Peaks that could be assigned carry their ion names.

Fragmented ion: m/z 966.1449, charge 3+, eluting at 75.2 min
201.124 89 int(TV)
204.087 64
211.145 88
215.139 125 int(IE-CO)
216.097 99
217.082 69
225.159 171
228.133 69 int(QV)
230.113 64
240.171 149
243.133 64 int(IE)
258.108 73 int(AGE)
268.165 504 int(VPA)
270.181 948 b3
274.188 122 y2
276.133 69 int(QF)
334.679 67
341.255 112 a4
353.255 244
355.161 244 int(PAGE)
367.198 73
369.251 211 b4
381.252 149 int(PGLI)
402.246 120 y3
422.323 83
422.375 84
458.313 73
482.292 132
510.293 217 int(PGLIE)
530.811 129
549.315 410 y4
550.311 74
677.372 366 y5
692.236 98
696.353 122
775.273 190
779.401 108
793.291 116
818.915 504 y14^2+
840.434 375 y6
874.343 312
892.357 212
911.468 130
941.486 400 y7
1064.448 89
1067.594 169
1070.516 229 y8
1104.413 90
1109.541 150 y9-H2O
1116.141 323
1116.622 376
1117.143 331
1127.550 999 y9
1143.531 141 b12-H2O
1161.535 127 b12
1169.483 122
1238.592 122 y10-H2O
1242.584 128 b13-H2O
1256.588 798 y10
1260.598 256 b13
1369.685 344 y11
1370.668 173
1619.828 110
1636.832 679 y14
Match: AVVVPAGETSC[Methylthio]TVPGLIEGETYQFQVR
Est. probability: 99%
Modifications: methylthio (MMTS) blocking on C11; Elemental formula: C127H202N32O41S2; Theoretical neutral mass: 2895.4147 Da; Backbone bonds with an ion: 14 of 26; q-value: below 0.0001; Protein: LOW QUALITY PROTEIN: twitchin-like (LOC103512392, A0A3Q0IZK0); Residues: 5739-5765

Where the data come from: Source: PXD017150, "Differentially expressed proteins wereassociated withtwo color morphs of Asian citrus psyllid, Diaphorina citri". Sample: Diaphorina citri. The protease used was trypsin. Instrument for these spectra: Q Exactive.